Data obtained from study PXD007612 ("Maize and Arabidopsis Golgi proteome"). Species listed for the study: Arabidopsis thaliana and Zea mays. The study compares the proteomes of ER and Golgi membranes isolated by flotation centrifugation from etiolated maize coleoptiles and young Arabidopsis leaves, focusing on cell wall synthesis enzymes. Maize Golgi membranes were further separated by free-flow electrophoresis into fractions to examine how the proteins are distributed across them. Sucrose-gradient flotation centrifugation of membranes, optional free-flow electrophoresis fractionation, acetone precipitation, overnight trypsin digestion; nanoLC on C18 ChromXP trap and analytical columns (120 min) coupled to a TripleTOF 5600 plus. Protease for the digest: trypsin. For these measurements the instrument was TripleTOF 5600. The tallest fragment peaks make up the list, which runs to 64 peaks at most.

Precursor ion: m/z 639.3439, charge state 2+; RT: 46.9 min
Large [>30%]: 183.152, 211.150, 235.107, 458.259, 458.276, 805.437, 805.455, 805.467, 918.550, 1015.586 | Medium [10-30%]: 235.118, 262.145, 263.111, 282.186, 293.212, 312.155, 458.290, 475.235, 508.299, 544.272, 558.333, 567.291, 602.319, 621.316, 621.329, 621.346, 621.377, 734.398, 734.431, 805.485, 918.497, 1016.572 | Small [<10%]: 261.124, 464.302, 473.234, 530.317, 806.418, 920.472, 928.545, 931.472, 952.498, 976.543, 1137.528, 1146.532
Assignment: DFPLAIYPVDK
P(correct): 0.99
Molecular formula: C62H92N12O17
Calculated monoisotopic mass: 1276.6703 Da
Precursor error: +2.3 ppm
Observed mass: 1276.673 Da
Residues whose order the peaks leave open: D1-F2, P8-V9, D10-K11
Explained peaks:
262.145,y2 +DK
458.259,y4 +PV
621.329,y5 +Y
734.398,y6 +I
805.437,y7 +A
918.550,y8 +L
1015.586,y9 +P
508.299,y9++
263.111,b2 +DF
473.234,b4 +PL
544.272,b5 +A
1016.572,b9
235.107,a2
261.124,internal YP
282.186,internal PLA
312.155,internal PVD
558.333,internal PLAIY